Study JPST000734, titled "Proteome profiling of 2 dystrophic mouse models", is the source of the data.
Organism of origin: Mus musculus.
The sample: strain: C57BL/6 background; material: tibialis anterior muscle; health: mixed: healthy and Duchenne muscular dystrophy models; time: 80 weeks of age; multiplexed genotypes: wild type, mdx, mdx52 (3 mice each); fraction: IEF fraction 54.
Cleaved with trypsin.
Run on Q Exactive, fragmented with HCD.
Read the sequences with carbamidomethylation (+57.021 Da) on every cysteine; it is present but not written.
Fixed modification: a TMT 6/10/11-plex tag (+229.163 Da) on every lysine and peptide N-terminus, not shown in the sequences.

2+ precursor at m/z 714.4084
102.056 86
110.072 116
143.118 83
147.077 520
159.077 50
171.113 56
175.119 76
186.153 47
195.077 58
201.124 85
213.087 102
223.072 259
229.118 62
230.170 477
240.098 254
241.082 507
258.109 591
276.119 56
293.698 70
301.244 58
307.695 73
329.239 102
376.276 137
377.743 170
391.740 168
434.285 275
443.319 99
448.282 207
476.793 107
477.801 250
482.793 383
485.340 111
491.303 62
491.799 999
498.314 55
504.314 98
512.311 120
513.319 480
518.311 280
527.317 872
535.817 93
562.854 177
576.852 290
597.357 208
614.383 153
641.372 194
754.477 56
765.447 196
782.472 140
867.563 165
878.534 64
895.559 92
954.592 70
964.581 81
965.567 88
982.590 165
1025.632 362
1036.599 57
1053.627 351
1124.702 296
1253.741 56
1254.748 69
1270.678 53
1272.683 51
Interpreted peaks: 102.06 = imm(E), 143.12 = int(AV-CO), 147.08 = y1, 159.08 = int(SA), 171.11 = int(AV), 201.12 = int(IS), 229.12 = int(VE), 230.17 = whole tag, 258.11 = y2-H2O, 276.12 = y2, 301.24 = a1, 329.24 = b1, 391.74 = b5 2+, 448.28 = b6 2+, 482.79 = b7-H2O 2+, 485.34 = b2, 491.80 = b7 2+, 518.31 = b8-H2O 2+, 527.32 = b8 2+, 576.85 = b9 2+, 597.36 = b3-NH3, 614.38 = b3, 641.37 = b10 2+, 754.48 = a5, 765.45 = b5-NH3, 782.47 = b5, 867.56 = a6, 878.53 = b6-NH3, 895.56 = b6, 954.59 = a7, 964.58 = b7-H2O, 965.57 = b7-NH3, 982.59 = b7, 1025.63 = a8, 1036.60 = b8-NH3, 1053.63 = b8
Best hit: VREPAISAVEQ
Match confidence: high, 99%
Modified residues: only the fixed ones
Chemical formula: C59[13C]4H107N16[15N]O20
Matched intensity: 65%
Bonds covered: 9 of 10
Organism: Mus musculus
Termini: one end was not made by the enzyme
Order taken from the database: P4-A5